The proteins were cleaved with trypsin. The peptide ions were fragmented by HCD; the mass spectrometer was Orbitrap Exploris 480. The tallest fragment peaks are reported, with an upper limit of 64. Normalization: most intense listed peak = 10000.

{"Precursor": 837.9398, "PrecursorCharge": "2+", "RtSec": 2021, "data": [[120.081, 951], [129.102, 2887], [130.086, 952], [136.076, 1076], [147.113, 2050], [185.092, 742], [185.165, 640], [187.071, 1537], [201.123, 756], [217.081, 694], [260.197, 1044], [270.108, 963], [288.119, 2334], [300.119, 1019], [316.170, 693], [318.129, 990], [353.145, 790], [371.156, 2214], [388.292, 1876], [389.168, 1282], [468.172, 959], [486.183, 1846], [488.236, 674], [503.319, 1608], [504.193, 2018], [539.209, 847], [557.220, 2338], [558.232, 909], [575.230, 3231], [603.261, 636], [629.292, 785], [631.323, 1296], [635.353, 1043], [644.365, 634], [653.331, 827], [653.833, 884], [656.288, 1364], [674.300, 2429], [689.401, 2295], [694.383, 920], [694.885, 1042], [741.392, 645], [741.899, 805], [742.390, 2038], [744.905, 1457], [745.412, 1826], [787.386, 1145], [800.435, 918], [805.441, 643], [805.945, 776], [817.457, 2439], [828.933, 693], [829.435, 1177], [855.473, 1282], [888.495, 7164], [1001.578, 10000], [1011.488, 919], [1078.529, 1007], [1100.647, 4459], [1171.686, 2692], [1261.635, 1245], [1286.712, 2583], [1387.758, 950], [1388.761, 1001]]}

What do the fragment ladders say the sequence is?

The neutral mass is 1673.865 Da for the 2+ precursor at m/z 837.9398.

We read the y series from the C-terminus, starting from water plus a proton (19.018):
y1 147.113: +128.095 = K
y2 260.197: +113.084 = L/I
y3 388.292: +128.095 = K
y4 503.319: +115.027 = D
y5 689.401: +186.082 = W
y6 817.457: +128.056 = Q
y7 888.495: +71.038 = A
y8 1001.578: +113.083 = L/I
y9 1100.647: +99.069 = V
y10 1171.686: +71.039 = A
y11 1286.712: +115.026 = D
y12 1387.758: +101.046 = T
From the final y ion to the whole peptide (MH+): 287.11 = perhaps T + W (order unknown)

The b series is read from the N-terminus and starts from a proton (1.007):
b 187.071: +186.064 = perhaps W, or A + D, or E + G (order unknown)
b 288.119: +101.048 = T
b 389.168: +101.049 = T
b 504.193: +115.025 = D
b 575.230: +71.037 = A
b 674.300: +99.070 = V
b 787.386: +113.086 = L/I

Sequence with mass gaps: [186.064]TTDAVLAQWDKLK. Mass does not tell L from I, so L stands for either.

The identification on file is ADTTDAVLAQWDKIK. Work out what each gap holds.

186.064 Da is AD, whose residues add up to 186.064.
Peptide mass: 1673.862 Da (calculated).

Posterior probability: 0.99
Interpreted peaks:
- y1, 147.11
- y2, 260.20
- y3, 388.29
- y4, 503.32
- y5, 689.40
- y6, 817.46
- y7, 888.50
- y8, 1001.58
- y9, 1100.65
- y10, 1171.69
- y11, 1286.71
- y12, 1387.76
- y12^2, 694.38
- y13^2, 744.91
- b2, 187.07
- b3, 288.12
- b4, 389.17
- b5, 504.19
- b6, 575.23
- b7, 674.30
- b8, 787.39
- y1-H2O, 129.10
- y1-NH3, 130.09
- y6-NH3, 800.44
- b3-H2O, 270.11
- b4-H2O, 371.16
- b5-H2O, 486.18
- b6-H2O, 557.22
- b7-H2O, 656.29
- prec-H2O^2, 828.93
- DT internal, 217.08
- DTT-H2O internal, 300.12
- DTT internal, 318.13
- y12^2+i, 694.89
- y13^2+i, 745.41
- prec-H2O^2+i, 829.44
- y12+i, 1388.76